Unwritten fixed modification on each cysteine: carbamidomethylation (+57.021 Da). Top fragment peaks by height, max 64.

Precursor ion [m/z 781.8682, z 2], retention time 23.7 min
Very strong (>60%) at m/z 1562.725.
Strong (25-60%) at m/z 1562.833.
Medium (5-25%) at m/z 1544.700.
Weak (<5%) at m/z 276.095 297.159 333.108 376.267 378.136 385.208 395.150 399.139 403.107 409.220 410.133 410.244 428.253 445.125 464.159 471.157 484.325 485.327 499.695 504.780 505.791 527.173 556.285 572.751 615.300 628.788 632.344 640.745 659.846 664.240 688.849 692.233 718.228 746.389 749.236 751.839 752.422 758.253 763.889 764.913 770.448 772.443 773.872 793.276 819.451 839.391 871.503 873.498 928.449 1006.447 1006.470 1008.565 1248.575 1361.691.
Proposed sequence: CSFCHTGTQPLVR
P(correct): 65%
Measured neutral mass: 1561.722 Da
Peak assignments: [(1562.725, "precursor+"), (871.503, "y8+"), (770.448, "y7+"), (1008.565, "y9+"), (793.276, "b6+"), (692.233, "b5+"), (484.325, "y4+"), (504.780, "y9++")]

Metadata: The biological material was derived from Caulobacter vibrioides NA1000. Sample details: strain: NA1000; material: whole cells. Proteins were subjected to digestion with trypsin. Note that the instrument was timsTOF Pro.